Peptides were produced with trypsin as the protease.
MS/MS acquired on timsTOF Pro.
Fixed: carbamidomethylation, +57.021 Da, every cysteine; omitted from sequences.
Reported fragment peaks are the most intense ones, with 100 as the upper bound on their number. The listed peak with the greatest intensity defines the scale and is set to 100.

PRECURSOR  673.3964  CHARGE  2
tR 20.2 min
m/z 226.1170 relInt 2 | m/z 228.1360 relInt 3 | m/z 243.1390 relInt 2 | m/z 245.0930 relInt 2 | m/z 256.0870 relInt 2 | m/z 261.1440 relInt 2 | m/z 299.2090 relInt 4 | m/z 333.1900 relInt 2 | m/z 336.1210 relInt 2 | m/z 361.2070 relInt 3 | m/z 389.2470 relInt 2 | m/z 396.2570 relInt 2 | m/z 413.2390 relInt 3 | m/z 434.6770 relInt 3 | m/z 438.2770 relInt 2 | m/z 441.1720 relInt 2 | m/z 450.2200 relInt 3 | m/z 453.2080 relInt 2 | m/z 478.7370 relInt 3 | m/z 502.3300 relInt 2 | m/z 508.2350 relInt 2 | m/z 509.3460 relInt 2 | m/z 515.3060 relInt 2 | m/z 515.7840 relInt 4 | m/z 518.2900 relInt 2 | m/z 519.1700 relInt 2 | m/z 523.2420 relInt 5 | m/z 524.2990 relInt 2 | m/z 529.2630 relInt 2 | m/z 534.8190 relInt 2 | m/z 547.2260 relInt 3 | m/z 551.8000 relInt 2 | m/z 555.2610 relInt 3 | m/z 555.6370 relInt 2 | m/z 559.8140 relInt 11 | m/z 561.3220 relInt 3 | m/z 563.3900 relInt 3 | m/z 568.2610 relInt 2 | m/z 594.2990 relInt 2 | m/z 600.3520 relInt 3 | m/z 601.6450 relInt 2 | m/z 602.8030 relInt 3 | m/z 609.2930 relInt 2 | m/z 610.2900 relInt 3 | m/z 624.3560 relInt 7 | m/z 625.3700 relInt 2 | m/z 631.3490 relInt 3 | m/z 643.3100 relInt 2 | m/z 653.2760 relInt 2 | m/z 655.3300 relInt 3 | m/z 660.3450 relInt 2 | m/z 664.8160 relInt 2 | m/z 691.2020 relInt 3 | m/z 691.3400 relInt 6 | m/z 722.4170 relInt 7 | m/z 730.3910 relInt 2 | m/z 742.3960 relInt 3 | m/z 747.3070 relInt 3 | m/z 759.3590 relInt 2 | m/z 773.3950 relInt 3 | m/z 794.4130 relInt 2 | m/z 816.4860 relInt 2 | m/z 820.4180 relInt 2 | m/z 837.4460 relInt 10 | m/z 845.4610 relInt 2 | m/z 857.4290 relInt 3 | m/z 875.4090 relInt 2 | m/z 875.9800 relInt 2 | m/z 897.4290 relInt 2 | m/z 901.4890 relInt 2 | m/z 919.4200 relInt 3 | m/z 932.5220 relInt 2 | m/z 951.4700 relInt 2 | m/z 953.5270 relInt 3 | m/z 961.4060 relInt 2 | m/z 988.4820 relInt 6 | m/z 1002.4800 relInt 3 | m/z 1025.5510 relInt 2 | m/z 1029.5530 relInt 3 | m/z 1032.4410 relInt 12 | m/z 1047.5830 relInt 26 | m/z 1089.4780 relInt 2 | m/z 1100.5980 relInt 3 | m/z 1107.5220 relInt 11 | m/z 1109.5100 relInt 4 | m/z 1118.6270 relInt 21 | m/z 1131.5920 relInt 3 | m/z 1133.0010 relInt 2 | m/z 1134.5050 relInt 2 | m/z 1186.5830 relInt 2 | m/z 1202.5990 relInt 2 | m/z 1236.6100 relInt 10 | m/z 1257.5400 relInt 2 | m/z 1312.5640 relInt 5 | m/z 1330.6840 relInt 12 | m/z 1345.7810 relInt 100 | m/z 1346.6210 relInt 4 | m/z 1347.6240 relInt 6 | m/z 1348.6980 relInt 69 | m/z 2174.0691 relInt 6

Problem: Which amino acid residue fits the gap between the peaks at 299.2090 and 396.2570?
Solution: The observed gap, 97.0480, agrees with the residue mass of proline (P), 97.0528.

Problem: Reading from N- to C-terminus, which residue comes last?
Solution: K, that is, lysine.

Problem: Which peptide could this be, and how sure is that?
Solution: VKAPIN(deam)GYINKK [99%]

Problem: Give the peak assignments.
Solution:
299.21  b3
389.25  y3
396.26  b4
502.33  y4
509.35  b5
515.78  y9-NH3²⁺
524.30  y9²⁺
559.81  y10²⁺
600.35  b11²⁺
722.42  y6
820.42  y7-NH3
837.45  y7
1047.58  y9
1118.63  y10
1345.78  precursor

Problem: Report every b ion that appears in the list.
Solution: b3, b4, b5 and b11.

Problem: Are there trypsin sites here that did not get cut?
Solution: 2 found, after K2 and K11.